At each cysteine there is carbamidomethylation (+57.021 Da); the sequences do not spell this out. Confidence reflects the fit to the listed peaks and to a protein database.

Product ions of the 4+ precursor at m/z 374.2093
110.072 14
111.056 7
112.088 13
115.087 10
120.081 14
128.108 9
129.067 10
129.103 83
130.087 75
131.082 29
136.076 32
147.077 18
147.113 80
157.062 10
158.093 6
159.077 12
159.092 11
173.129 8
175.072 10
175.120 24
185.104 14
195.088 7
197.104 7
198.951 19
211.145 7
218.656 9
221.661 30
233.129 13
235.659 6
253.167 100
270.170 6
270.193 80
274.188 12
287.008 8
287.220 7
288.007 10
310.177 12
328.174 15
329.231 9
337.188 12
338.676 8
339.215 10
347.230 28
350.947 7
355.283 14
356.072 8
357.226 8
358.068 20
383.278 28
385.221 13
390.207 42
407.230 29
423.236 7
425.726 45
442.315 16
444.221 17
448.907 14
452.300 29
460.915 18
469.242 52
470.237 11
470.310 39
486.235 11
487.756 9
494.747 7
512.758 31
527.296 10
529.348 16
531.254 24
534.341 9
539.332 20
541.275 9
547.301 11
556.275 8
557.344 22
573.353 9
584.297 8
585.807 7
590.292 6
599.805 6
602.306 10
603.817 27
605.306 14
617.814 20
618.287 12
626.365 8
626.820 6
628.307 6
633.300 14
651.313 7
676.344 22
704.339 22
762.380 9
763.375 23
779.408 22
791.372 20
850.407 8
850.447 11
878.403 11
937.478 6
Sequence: IRLSSSASREPYK [confident, 99%]
Modified residues: none | Mass error: +5.5 ppm | Share of listed intensity explained: 61% | Cleavages seen: 10 of 12 | Organism: Homo sapiens | Residues the ladder does not order: S8-E10
Annotation: 112.088 Imm-R-17, 129.103 y1-18, 130.087 y1-17, 131.082 internal-SA-28, 136.076 Imm-Y, 147.077 y2-17^2, 147.113 y1, 157.062 internal-SS-18, 159.077 internal-SA, 175.072 internal-SS, 235.659 b4^2, 253.167 b2-17, 270.170 b5-18^2, 270.193 b2, 310.177 y2, 339.215 internal-RLS-18, 355.283 a3, 357.226 internal-RLS, 383.278 b3, 390.207 y6^2, 407.230 y3, 425.726 y7^2, 442.315 a4, 444.221 internal-ASRE, 452.300 b4-18, 460.915 y12^3, 469.242 y8^2, 470.237 internal-SREP, 470.310 b4, 512.758 y9^2, 529.348 a5, 539.332 b5-18, 556.275 y10^2, 557.344 b5, 603.817 y11-18^2, 626.365 b6-18, 762.380 y6-17, 779.408 y6, 850.447 y7, 937.478 y8

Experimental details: The sample was obtained from Homo sapiens. Sample details: strain: HEK293; material: cells; fraction: 13. Proteins were cut into peptides with trypsin. The technique used to fragment the peptides was HCD.